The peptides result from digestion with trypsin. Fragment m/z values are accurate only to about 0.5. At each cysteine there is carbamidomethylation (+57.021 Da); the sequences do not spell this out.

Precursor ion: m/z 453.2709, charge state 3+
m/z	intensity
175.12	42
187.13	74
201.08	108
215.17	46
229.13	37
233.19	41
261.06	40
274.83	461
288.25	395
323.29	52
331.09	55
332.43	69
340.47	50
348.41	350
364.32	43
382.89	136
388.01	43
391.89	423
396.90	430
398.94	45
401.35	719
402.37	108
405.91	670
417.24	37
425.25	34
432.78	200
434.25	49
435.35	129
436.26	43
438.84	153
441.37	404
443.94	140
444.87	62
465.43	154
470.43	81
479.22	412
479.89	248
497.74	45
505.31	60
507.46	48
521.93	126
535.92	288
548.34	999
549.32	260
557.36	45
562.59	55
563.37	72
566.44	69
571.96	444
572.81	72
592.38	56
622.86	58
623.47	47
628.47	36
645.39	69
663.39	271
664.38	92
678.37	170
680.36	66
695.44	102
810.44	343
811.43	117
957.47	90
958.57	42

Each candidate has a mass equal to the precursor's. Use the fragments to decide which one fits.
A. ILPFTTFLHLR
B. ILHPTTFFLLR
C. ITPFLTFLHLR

Chosen: B (ILHPTTFFLLR). The matched b and y ions number 9 for A, 22 for B and 8 for C.

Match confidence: near certain
Matched peaks: y1 (175.12), y3(2+) (201.08), y4(2+) (274.83), y2 (288.25), b6(2+) (332.43), y5(2+) (348.41), b3 (364.32), b7-18(2+) (396.90), y6(2+) (398.94), y3 (401.35), y3+i (402.37), b7(2+) (405.91), b8-18(2+) (470.43), b8(2+) (479.22), y8(2+) (497.74), b9(2+) (535.92), y4 (548.34), y4+i (549.32), y9(2+) (566.44), b10(2+) (592.38), y10(2+) (622.86), b6-18 (645.39), b6 (663.39), b6+i (664.38), y5-17 (678.37), y5 (695.44), b7 (810.44), b7+i (811.43), b8 (957.47), b8+i (958.57)